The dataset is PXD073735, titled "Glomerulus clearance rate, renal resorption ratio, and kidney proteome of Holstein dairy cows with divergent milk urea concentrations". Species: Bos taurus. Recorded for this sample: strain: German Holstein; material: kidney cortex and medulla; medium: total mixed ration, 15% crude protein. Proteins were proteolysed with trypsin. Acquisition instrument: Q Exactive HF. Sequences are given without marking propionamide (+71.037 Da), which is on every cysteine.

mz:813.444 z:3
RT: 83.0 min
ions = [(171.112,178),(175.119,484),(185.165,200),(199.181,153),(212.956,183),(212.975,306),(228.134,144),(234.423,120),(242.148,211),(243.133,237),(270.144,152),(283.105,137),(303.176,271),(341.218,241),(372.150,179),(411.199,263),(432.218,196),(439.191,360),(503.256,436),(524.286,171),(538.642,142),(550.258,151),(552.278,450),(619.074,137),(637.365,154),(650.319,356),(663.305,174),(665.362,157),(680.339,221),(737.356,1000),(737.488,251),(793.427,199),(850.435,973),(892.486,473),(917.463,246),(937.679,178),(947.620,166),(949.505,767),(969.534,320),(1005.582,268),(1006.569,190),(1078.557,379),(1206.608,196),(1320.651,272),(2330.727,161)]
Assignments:
- 171.112: b2
- 175.119: y1
- 228.134: int(QV)
- 242.148: int(LQ)
- 283.105: int(GD[-18.0106]GA)
- 303.176: y2
- 341.218: int(VLQ)
- 372.150: int(NQE)
- 432.218: y3
- 503.256: y4
- 552.278: b7
- 637.365: a8
- 650.319: y5
- 665.362: b8
- 737.356: y6
- 793.427: b9
- 850.435: y7
- 892.486: b10
- 949.505: y8
- 1005.582: b11
- 1078.557: y9
- 1206.608: y10
- 1320.651: y11
Peptide call: LGD[-18.0106]GAGVLQVLLNQEVLSFAEQR - 0.80
Observed mass: 2437.310 Da